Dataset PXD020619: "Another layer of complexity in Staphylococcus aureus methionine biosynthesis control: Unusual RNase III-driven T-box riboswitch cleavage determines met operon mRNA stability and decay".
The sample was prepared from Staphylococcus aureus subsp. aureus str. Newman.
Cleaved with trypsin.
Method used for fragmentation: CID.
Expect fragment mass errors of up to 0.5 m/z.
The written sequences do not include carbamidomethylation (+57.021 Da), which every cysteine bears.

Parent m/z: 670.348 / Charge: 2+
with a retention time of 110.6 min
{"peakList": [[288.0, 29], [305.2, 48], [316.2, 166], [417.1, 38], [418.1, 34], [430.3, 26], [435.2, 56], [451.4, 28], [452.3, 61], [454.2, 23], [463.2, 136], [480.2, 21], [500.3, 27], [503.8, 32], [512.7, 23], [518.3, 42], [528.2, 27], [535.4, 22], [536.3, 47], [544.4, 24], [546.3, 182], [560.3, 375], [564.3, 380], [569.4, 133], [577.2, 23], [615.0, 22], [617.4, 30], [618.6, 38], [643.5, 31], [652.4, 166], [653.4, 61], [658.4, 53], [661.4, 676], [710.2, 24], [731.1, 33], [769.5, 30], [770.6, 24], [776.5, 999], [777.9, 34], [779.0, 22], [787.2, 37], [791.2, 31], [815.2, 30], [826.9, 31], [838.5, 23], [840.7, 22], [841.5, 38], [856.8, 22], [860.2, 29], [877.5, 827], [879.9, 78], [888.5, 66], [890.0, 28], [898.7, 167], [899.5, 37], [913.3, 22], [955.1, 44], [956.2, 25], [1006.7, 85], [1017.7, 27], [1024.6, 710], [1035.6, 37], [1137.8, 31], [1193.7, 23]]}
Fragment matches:
305.2  y3 +SAK
452.3  y4 +F
776.5  y7 +PNL
877.5  y8 +T
1024.6  y9 +F
1137.8  y10 +I
569.4  y10^2
316.2  b3 +SDI
463.2  b4 +F
564.3  b5 +T
888.5  b8 +PNL
1035.6  b9 +F
1193.7  b11 +SA
1006.7  y9-18
560.3  y10-18^2
546.3  b5-18
536.3  a5
Interpretation: SDIFTPNLFSAK, 0.99
Modifications: none; Calculated monoisotopic mass: 1338.6820 Da; Stretches of unproven order: S1-D2, P6-L8, S10-A11